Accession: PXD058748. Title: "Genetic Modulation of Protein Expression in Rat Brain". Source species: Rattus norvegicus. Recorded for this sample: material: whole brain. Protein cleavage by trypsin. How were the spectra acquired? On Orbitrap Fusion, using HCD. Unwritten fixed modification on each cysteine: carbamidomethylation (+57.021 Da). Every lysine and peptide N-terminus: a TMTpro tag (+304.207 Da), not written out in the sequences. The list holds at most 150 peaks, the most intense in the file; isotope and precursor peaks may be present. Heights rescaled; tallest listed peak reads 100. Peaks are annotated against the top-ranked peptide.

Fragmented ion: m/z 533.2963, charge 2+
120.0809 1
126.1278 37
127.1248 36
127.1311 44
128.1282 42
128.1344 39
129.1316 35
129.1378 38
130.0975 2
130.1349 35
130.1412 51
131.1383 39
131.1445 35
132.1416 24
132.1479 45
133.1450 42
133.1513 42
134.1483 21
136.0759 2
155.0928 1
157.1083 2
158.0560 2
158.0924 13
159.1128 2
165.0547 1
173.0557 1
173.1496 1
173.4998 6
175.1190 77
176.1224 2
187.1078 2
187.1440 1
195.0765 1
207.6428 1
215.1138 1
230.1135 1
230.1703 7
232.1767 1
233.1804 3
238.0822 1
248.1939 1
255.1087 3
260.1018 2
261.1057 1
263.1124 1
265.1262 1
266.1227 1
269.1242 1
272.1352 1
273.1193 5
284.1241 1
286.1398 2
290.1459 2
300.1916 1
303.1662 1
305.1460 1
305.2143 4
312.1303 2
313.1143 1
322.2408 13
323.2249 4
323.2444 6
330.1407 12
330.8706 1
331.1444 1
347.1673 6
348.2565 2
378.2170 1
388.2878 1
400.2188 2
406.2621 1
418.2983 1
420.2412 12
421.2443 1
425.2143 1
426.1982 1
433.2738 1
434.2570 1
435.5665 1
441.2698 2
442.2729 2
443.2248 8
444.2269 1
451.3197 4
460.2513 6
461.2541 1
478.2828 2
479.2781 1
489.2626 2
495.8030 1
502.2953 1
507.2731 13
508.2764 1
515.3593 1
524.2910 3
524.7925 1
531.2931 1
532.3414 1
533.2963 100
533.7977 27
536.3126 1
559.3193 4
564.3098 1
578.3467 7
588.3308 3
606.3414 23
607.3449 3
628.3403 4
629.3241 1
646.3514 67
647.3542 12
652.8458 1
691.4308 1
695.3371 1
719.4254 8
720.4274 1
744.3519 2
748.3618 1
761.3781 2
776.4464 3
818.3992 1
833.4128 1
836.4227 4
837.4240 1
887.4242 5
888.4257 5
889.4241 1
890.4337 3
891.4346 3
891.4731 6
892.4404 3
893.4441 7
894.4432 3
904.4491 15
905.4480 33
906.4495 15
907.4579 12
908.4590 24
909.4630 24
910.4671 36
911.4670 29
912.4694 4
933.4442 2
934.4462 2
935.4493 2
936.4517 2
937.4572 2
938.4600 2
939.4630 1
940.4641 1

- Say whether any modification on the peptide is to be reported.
  Nope.

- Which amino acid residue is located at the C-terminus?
  Arginine (R)

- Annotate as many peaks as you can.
  175.1190 y1
290.1459 y2
347.1673 y3
460.2513 y4
559.3193 y5
646.3514 y6
420.2412 b1
507.2731 b2
606.3414 b3
719.4254 b4
776.4464 b5
891.4731 b6
157.1083 y1-H2O
158.0924 y1-NH3
272.1352 y2-H2O
273.1193 y2-NH3
330.1407 y3-NH3
443.2248 y4-NH3
628.3403 y6-H2O
629.3241 y6-NH3
489.2626 b2-H2O
588.3308 b3-H2O
479.2781 a2
578.3467 a3
691.4308 a4
524.2910 prec-H2O²⁺
533.2963 prec²⁺
159.1128 internal-SV-CO
173.0557 internal-GD
187.1078 internal-SV
286.1398 internal-LGD
300.1916 internal-SVL
305.2143 intact tag
126.1278 reporter
127.1248 reporter
127.1311 reporter
128.1282 reporter
128.1344 reporter
129.1316 reporter
129.1378 reporter
130.1349 reporter
130.1412 reporter
131.1383 reporter
131.1445 reporter
132.1416 reporter
132.1479 reporter
133.1450 reporter
133.1513 reporter
134.1483 reporter
176.1224 y1 isotope
331.1444 y3-NH3 isotope
421.2443 b1 isotope
444.2269 y4-NH3 isotope
461.2541 y4 isotope
508.2764 b2 isotope
524.7925 prec-H2O²⁺ isotope
533.7977 prec²⁺ isotope
607.3449 b3 isotope
647.3542 y6 isotope
720.4274 b4 isotope

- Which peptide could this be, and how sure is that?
  1. DSVLGDR (prob. 99%)

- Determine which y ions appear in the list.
  y1, y2, y3, y4, y5 and y6.